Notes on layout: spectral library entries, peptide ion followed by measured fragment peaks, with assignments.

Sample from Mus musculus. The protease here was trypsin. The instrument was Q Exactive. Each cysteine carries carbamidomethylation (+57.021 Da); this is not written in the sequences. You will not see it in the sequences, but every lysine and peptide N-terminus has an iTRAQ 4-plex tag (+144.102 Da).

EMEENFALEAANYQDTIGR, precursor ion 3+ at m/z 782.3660
102.055 = 0.05 <imm. E> | 110.071 = 0.22
120.081 = 0.60 <imm. F> | 136.076 = 0.26 <imm. Y>
145.109 = 0.16 <cleaved tag> | 157.133 = 0.05 <internal AL-CO>
158.092 = 0.06 <y1-NH3> | 159.092 = 0.07
163.118 = 0.06 | 169.097 = 0.07
175.119 = 0.20 <y1> | 185.129 = 0.05 <internal AL>
215.114 = 0.04 <y2-NH3> | 215.139 = 0.06 <internal TI>
232.140 = 0.14 <y2> | 243.134 = 0.11 <internal LE>
244.093 = 0.04 <internal EN> | 246.157 = 0.05 <a1>
260.136 = 0.07 | 273.168 = 0.06
274.151 = 0.08 <b1> | 291.214 = 0.33
297.155 = 0.12 | 345.225 = 0.05 <y3>
402.245 = 0.04 | 404.299 = 0.09
405.192 = 0.10 <b2> | 446.272 = 0.32 <y4>
462.698 = 0.13 | 498.217 = 0.07
534.235 = 0.22 <b3> | 536.246 = 0.08
561.299 = 0.14 <y5> | 635.325 = 0.05
663.278 = 0.30 <b4> | 672.334 = 0.06 <y6-NH3>
689.357 = 0.14 <y6> | 703.392 = 0.05
748.414 = 0.07 | 749.326 = 0.04 <a5>
759.306 = 0.04 <b5-H2O> | 760.299 = 0.05 <b5-NH3>
768.310 = 0.08 | 775.318 = 0.04
776.314 = 0.05 | 777.321 = 1.00 <b5>
819.478 = 0.05 | 852.421 = 0.17 <y7>
877.449 = 0.04 | 881.392 = 0.07
896.392 = 0.13 <a6> | 924.389 = 0.44 <b6>
948.491 = 0.08 | 949.439 = 0.05 <y8-NH3>
966.462 = 0.24 <y8> | 977.426 = 0.06
978.401 = 0.05 <b7-NH3> | 995.426 = 0.45 <b7>
1037.502 = 0.22 <y9> | 1091.506 = 0.04 <y10-NH3>
1108.532 = 0.21 | 1220.551 = 0.04 <y11-NH3>
1237.578 = 0.11 <y11> | 1350.662 = 0.05 <y12>
Confidence in the match: 99%